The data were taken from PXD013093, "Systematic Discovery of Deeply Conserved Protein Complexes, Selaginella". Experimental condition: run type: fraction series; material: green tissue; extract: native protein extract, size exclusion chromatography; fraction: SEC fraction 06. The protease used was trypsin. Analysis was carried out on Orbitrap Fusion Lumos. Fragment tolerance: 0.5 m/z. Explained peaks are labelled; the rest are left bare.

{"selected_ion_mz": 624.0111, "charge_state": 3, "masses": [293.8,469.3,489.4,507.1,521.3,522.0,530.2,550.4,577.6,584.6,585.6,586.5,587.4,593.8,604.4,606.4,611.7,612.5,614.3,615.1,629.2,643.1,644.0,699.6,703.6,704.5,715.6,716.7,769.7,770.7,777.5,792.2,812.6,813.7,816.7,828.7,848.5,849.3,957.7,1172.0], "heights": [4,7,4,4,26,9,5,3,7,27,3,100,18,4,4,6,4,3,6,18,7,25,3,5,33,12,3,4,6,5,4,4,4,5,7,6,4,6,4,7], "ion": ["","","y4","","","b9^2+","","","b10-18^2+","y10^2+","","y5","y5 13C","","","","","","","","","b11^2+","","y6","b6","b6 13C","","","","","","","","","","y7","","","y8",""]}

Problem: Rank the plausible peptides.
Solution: RNFTAIPIEELPSNIR [99%]

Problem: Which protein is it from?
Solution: Rhodanese domain-containing protein (SELMODRAFT_445878, D8SM14), residues 276 to 291; the same sequence is also encoded elsewhere (other genes: 1).

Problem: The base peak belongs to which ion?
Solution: Ion y5 is the peak at m/z 586.5: the last 5 residues (PSNIR), charge 1+.